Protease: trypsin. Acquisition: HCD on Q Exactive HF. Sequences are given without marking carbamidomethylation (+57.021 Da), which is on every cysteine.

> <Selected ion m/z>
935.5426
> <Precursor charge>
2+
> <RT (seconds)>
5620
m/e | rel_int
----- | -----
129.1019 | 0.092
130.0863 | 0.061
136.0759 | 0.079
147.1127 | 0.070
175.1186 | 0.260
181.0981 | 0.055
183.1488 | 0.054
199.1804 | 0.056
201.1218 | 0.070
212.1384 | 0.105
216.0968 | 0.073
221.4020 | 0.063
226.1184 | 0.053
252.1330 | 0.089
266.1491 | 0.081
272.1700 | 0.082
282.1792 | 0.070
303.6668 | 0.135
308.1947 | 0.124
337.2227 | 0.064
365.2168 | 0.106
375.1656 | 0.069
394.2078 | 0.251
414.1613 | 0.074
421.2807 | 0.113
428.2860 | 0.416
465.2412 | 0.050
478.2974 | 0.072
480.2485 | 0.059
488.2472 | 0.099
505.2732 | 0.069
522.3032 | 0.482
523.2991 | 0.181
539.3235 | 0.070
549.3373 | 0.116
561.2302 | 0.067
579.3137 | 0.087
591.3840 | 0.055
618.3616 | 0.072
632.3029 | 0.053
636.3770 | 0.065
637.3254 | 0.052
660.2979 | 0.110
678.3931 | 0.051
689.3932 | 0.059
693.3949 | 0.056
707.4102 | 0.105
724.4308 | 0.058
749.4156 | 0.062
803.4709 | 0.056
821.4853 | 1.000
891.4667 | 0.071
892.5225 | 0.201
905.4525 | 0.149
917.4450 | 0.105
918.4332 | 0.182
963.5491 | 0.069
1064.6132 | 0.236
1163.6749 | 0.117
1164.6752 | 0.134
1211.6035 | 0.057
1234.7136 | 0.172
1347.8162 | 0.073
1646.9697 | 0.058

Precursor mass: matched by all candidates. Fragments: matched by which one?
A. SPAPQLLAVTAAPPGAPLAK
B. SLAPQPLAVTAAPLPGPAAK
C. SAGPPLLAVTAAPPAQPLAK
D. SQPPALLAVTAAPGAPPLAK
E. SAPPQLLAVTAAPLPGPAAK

Option C, SAGPPLLAVTAAPPAQPLAK.

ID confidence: 99%
Peak identities:
* 147.1127 = y1
* 428.2860 = y4
* 724.4308 = y7
* 821.4853 = y8
* 892.5225 = y9
* 963.5491 = y10
* 1064.6132 = y11
* 1163.6749 = y12
* 1234.7136 = y13
* 1347.8162 = y14
* 216.0968 = b3
* 636.3770 = b7
* 707.4102 = b8
* 129.1019 = y1-H2O
* 130.0863 = y1-NH3
* 201.1218 = y2-NH3
* 539.3235 = y5-NH3
* 505.2732 = b6-H2O
* 618.3616 = b7-H2O
* 689.3932 = b8-H2O
* 226.1184 = QP internal
* 252.1330 = GPP internal
* 266.1491 = APP internal
* 282.1792 = PLA internal
* 308.1947 = PPL internal
* 365.2168 = GPPL internal
* 394.2078 = PPAQ internal
* 421.2807 = PPLL internal
* 591.3840 = PPLLAV internal
* 1164.6752 = y12 M+1